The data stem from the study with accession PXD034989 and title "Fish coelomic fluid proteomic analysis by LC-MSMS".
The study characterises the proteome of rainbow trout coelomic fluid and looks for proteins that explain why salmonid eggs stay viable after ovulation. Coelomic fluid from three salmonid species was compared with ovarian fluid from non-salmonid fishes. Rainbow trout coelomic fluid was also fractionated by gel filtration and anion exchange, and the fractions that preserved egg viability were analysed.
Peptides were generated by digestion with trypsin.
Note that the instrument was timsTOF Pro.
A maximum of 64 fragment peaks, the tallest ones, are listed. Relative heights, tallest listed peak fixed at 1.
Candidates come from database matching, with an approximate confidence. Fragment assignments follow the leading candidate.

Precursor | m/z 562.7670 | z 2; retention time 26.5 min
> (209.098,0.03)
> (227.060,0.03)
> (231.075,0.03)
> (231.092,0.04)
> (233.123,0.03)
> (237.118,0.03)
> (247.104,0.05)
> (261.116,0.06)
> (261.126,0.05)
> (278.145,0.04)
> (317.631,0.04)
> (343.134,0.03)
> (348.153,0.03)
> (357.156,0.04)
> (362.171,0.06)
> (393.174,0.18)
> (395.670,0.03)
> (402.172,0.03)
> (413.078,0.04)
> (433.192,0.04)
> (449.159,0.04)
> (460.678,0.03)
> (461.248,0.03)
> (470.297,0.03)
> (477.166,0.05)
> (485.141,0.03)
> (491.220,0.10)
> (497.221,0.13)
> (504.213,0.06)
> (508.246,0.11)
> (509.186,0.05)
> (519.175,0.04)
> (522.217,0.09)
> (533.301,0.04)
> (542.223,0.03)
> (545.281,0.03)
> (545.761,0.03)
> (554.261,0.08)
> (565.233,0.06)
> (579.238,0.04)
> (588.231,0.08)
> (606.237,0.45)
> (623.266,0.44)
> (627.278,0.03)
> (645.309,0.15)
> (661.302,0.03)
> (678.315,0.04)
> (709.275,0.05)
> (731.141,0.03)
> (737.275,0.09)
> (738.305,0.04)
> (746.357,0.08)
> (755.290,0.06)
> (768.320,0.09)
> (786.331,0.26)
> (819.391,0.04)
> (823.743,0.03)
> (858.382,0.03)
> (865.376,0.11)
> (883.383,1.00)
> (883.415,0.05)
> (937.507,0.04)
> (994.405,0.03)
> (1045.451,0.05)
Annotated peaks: {"y2-NH3": 261.126, "int PYT": 362.171, "y3": 393.174, "y7-H2O++": 433.192, "y8-H2O++": 497.221, "y4-H2O": 504.213, "int YTED": 509.186, "y4": 522.217, "precursor-NH3++": 554.261, "y5-NH3": 606.237, "y5": 623.266, "int PYTEDM": 737.275, "y6-H2O": 768.320, "y6": 786.331, "y7-H2O": 865.376, "y7": 883.383, "y8-NH3": 994.405}
Suggested sequence: LQPYTEDMK
Certainty: secure
Not ruled out: none close
PTMs: none | Calculated monoisotopic mass: 1123.5220 Da | Error: -2.2 ppm | Intensity explained: 61% | Protein: Apolipoprotein A-I-like (LOC116042665, A0A8D0A1Z6) | Location: 127-135 | Order not fixed by the main ion series: L1-Q2, D7-K9